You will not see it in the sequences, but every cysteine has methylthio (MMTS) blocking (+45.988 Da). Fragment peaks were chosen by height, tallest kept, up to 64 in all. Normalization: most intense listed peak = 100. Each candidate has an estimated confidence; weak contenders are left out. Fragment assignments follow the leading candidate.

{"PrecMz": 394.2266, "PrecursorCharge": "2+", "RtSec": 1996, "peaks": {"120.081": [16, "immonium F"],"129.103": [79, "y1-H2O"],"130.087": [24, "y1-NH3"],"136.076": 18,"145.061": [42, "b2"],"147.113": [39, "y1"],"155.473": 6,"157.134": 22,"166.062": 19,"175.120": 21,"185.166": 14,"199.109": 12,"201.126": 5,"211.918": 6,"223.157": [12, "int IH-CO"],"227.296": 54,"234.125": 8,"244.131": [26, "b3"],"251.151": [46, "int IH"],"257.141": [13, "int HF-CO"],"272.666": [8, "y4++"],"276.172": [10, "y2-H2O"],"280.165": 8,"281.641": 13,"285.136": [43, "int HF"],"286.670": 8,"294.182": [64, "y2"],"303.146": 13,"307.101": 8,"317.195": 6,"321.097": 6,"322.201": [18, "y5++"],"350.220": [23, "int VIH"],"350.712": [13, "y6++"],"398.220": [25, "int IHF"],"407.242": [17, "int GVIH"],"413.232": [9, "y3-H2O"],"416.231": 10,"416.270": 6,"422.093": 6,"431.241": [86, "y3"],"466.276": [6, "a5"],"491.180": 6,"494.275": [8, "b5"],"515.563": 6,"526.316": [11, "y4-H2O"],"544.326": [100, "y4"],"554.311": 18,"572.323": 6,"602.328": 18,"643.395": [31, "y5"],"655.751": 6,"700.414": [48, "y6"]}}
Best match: SGVIHFK
Assignment confidence: confident
Formula: C37H58N10O9
Theoretical neutral mass: 786.4388 Da
Specificity: one end was not made by the enzyme

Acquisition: The origin of the sample is Arabidopsis thaliana. Recorded for this sample: strain: Col-0; material: seedlings, 7-day-old; extract: streptavidin pull-down of biotinylated proteins, on-bead trypsin digest. Proteolytic enzyme: trypsin. The instrument was Orbitrap Exploris 480, and the fragmentation method was HCD.